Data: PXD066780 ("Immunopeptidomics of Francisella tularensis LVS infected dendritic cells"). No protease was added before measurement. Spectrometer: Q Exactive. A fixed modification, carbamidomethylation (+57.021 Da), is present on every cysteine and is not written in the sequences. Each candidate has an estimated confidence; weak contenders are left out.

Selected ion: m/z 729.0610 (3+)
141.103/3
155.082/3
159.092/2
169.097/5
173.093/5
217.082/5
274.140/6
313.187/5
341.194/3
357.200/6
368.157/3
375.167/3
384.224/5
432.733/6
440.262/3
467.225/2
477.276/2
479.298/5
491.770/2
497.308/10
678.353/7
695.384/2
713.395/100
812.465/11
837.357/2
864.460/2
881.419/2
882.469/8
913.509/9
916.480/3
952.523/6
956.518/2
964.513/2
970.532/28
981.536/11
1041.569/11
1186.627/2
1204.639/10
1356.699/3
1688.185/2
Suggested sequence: APSKLPSNSVYAGTVPSRVPAS, near certain, 99%
Modifications: none; Precursor mass error: +3.3 ppm; Explained intensity: 87%; Backbone bonds with an ion: 11 of 21; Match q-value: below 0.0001; Organism: Mus musculus; Order not fixed by the main ion series: A1-P2, S3-K4, P6-S9, P16-V19, P20-S22
Fragment matches:
274.140: y3
713.395: y7
357.200: y7++
812.465: y8
913.509: y9
970.532: y10
1041.569: y11
1204.639: y12
169.097: b2
384.224: b4
497.308: b5
882.469: b9
981.536: b10
956.518: b19++
695.384: y7-H2O
952.523: y10-H2O
1186.627: y12-H2O
479.298: b5-H2O
864.460: b9-H2O
432.733: b9-H2O++
964.513: b10-NH3
678.353: b14-H2O++
141.103: a2
313.187: int(PSK)
341.194: int(PSR)
440.262: int(VPSR)